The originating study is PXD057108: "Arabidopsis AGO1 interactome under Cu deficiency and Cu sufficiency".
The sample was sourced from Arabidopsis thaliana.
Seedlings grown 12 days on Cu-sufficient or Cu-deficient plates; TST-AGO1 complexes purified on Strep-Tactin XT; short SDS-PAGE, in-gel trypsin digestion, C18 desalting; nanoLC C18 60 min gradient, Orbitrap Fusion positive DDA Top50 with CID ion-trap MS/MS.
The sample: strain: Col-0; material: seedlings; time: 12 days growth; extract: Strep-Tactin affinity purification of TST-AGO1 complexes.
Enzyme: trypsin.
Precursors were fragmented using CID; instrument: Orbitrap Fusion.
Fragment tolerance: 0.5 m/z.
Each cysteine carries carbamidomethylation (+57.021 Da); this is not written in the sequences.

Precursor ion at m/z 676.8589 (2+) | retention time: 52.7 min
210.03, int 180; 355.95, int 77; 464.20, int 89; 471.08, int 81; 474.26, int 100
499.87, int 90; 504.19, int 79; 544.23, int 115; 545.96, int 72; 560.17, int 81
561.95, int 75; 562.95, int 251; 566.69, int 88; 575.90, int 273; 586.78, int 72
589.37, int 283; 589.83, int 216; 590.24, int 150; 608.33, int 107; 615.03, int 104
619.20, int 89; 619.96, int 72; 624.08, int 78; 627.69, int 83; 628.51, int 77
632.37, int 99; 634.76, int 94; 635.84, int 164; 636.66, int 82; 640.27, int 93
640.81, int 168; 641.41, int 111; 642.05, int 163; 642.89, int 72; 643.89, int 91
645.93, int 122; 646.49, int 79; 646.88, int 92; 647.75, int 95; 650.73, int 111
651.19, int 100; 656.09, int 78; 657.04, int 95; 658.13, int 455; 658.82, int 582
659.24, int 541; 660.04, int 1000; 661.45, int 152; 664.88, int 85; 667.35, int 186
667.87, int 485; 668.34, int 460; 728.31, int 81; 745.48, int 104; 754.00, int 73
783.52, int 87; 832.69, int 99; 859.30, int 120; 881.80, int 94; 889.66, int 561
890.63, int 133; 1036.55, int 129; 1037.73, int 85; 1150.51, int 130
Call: TTNFGSSALDLVK
Confidence in the match: 0.99
Theoretical neutral mass: 1351.6983 Da
Bonds covered: 7 of 12
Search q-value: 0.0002
Stretches of unproven order: A8-L9, D10-K13
Fragment annotation:
mz,ion
889.66,y9
667.87,p-H2O^2
658.13,y6
575.90,y11^2
890.63,y9 13C
1150.51,y11
1036.55,y10
641.41,y6-NH3
608.33,b6
745.48,y7
474.26,y4
832.69,y8
464.20,b4
1037.73,y10 13C
728.31,y7-NH3
504.19,b5-NH3